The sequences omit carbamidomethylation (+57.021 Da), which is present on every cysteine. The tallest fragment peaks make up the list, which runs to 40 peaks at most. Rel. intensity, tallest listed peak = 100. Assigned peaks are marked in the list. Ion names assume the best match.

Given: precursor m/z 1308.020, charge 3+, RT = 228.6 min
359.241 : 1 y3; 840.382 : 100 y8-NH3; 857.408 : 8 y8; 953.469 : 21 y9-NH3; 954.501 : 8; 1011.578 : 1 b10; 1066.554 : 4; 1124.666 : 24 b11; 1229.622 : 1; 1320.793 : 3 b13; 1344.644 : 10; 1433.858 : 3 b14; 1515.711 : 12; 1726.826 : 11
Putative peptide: IAITEANKLGIPVIGVVDTNSSPEGVDYVIPGNDDAIR (prob. 0.60)
Neutral mass: 3921.038 Da

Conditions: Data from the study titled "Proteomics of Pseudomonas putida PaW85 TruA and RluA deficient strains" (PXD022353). The specimen is from Pseudomonas putida KT2440. Conditions of this sample: strain: PaW85 (KT2440 isogenic); material: whole cells; genotype: truA deletion; medium: M9 glucose + casamino acids; time: mid-log phase. The protease used was trypsin. The mass spectrometer used for acquisition was LTQ Orbitrap XL.